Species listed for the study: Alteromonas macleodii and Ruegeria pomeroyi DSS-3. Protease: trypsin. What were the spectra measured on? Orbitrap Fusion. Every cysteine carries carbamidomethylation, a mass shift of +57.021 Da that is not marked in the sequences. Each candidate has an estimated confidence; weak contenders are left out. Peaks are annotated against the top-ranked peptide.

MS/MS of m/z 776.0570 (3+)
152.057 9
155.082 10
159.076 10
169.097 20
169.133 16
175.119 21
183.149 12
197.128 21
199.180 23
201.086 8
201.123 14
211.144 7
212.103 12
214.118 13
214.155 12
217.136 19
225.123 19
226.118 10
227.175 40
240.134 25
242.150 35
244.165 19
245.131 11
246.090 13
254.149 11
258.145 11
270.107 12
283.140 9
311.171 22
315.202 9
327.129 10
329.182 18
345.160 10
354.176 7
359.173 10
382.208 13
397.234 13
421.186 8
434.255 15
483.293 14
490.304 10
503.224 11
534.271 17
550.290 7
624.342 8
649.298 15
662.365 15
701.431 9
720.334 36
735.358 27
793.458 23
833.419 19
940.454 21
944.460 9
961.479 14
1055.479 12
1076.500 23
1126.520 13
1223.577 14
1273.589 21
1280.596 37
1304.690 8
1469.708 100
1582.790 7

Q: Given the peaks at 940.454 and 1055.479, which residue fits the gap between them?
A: Observed difference: 115.025. Matching residue: aspartate (D). Residue mass: 115.027.

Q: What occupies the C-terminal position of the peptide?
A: Lysine, K.

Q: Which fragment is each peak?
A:
434.255: y3
662.365: y5
940.454: y7
1055.479: y8
1126.520: y9
1273.589: y10
1469.708: y12
735.358: y12²⁺
1582.790: y13
242.150: b2
329.182: b3
225.123: b2-NH3
311.171: b3-H2O
382.208: b4-H2O
214.155: a2
240.134: int(SAV-H2O)
258.145: int(SAV)
345.160: int(VNM)
359.173: int(NML)

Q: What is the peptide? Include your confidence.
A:
* IQSAVNMLPVFADYDIDRMK (firm, 99%)

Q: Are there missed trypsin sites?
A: Missed cleavages: 1; C-terminal to R18.

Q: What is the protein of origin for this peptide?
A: Co-chaperone DjlA N-terminal domain-containing protein (SPO0452, Q5LW90, Ruegeria pomeroyi), residues 37 to 56.

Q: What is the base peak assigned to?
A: m/z 1469.708 is identified as y12, representing the last 12 residues (PVFADYDIDRMK), charge 1+.

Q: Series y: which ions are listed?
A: y3, y5, y7, y8, y9, y10, y12 and y13.